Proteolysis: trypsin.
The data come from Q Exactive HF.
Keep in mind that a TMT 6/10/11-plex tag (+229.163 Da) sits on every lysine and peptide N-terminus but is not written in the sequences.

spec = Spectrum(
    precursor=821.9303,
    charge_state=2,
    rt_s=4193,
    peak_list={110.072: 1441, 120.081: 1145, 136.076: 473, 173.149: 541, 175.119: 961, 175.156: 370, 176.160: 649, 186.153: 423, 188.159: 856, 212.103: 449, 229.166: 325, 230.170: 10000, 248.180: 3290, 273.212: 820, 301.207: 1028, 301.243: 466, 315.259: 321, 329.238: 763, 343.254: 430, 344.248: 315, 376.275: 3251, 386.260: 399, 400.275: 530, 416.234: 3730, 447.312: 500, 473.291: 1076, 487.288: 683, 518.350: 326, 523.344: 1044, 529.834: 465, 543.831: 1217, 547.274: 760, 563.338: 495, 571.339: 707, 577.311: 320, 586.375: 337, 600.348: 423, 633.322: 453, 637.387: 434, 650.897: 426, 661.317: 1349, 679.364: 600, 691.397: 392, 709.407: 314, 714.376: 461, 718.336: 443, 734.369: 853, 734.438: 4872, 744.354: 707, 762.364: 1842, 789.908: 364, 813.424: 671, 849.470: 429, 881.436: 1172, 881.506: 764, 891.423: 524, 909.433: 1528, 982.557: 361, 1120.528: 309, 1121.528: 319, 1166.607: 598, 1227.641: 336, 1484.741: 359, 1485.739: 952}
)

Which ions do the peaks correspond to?
y(1) +K 376.275 | y(2) +F 523.344 | y(3) +N 637.387 | y(4) +P 734.438 | y(5) +F 881.506 | y(6) +T 982.557 | y(8) +MN 1227.641 | b(1) +A 301.207 | b(2) +D 416.234 | b(3) +M 547.274 | b(4) +N 661.317 | b(5) +T 762.364 | b(6) +F 909.433 | b(8) +PN 1120.528 | b(5)-H2O 744.354 | b(6)-H2O 891.423 | a(1) 273.212 | a(4) 633.322 | a(5) 734.369 | a(6) 881.436 | p-NH3 2+ 813.424 | internal-PN 212.103 | Imm-F 120.081 | tag ion 230.170 | b(8) 13C 1121.528

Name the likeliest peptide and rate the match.
ADMNTFPNFK
Match probability: 99%
Next best: none

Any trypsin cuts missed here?
No, none.

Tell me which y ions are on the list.
y1, y2, y3, y4, y5, y6 and y8.

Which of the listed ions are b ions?
b1, b2, b3, b4, b5, b6 and b8.